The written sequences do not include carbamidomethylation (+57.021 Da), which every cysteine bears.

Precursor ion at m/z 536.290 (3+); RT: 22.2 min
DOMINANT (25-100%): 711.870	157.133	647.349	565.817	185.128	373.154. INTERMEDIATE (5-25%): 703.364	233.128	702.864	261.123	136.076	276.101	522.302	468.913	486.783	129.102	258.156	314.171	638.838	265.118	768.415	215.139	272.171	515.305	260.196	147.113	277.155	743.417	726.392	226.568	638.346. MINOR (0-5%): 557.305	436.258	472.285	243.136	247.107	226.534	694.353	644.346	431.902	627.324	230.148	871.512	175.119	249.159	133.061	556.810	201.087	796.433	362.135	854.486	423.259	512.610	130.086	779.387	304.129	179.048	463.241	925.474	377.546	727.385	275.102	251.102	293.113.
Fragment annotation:
- 136.08: immonium Y
- 157.13: a2
- 175.12: y1
- 185.13: b2
- 215.14: int. LE-CO
- 230.15: int. TK
- 243.14: int. LE
- 251.10: int. YS
- 258.16: y4++
- 265.12: int. EY-CO
- 272.17: y2
- 275.10: int. EY-H2O
- 293.11: int. EY
- 314.17: b3
- 431.90: y11+++
- 436.26: y7++
- 486.78: y8++
- 512.61: y13+++
- 515.31: y4
- 522.30: y9++
- 556.81: y10-H2O++
- 557.31: y10-NH3++
- 565.82: y10++
- 627.32: y5-NH3
- 638.35: y11-H2O++
- 638.84: y11-NH3++
- 644.35: y5
- 647.35: y11++
- 702.86: y12-H2O++
- 703.36: y12-H2O++ iso1
- 711.87: y12++
- 726.39: y6-NH3
- 743.42: y6
- 768.42: y13++
- 854.49: y7-NH3
- 871.51: y7
Candidate sequences:
- ALEYSATKVESRPR | 0.99
Elemental formula: C69H115N21O23 | Calculated monoisotopic mass: 1605.8475 Da | Share of listed intensity explained: 76% | Cleavages seen: 12 of 13 | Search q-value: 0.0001 | Observed mass: 1605.848 Da | Stretches of unproven order: S11-R12

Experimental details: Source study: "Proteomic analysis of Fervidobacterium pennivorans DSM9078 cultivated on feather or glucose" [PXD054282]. Sample species: Fervidobacterium pennivorans DSM 9078. The sample: strain: DSM 9078; genome: CP003260. Proteolysis was carried out with trypsin. What were the spectra measured on? Orbitrap Exploris 480.